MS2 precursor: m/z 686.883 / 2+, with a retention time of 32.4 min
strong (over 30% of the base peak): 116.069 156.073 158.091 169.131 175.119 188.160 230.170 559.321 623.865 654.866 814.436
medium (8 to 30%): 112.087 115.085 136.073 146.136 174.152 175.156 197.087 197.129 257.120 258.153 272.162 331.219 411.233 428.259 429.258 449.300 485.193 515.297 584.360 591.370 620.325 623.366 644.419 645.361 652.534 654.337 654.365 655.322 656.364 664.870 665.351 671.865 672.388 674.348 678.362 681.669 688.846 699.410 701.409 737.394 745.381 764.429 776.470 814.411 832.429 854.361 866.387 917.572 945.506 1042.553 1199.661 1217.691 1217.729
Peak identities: 175.12: y1, 428.26: y4, 699.41: y7, 814.44: y8, 331.22: b1, 559.32: b3, 674.35: b4, 745.38: b5, 832.43: b6, 945.51: b7, 1042.55: b8, 158.09: y1-NH3, 411.23: y4-NH3, 814.41: b6-H2O, 678.36: p-NH3²⁺, 112.09: R-NH3 immonium, 230.17: tag ion
ID: [+229.1629]-TLDDASLPVGR 0.99
Mods: a TMT 6/10/11-plex tag on the N-terminus
Formula: C56[13C]4H102N15[15N]O20
Explained intensity: 38%
Backbone bonds with an ion: 8 of 10
Order not shown by the fragments: L2-D3, V9-G10

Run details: Conditions of this sample: organism: Haematococcus pluvialis; material: extracellular vesicles from culture medium; treatment: high light (350 µmol/m2/s) and sodium acetate (45 mM) stress; extract: exosome protein extraction kit, tryptic peptides; method: TMT labelling, HPLC fractionation, LC-MS/MS. Peptides were produced with trypsin as the protease.